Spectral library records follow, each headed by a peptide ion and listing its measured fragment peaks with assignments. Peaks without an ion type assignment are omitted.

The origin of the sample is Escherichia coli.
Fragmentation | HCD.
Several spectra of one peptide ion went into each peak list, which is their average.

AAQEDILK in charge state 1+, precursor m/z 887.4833
129.102/6 [y1-18]
143.081/7 [b2]
147.113/13 [y1]
200.104/7 [internal AQ]
201.123/2 [internal DI-28]
229.118/2 [internal DI]
230.113/2 [internal QE-28]
240.099/2 [internal QE-18]
242.186/2 [y2-18]
258.108/12 [internal QE]
260.197/16 [y2]
271.140/26 [b3]
329.146/7 [internal AQE]
342.201/4 [internal DIL]
355.124/2 [internal QED-18]
358.161/11 [internal EDI]
372.188/2 [a4]
373.135/30 [internal QED]
373.281/38 [y3]
400.182/17 [b4]
444.173/8 [internal AQED]
471.240/4 [internal EDIL]
486.219/7 [internal QEDI]
488.307/34 [y4]
497.198/19 [b5-18]
498.185/4 [b5-17]
515.210/100 [b5]
600.297/26 [a6]
610.285/11 [b6-18]
611.264/11 [b6-17]
617.349/21 [y5]
628.294/90 [b6]
713.385/6 [a7]
723.370/2 [b7-18]
724.354/5 [b7-17]
728.386/5 [y6-17]
741.377/26 [b7]
745.406/16 [y6]
816.448/4 [y7]
870.460/2 [p-17]
P(correct): 0.99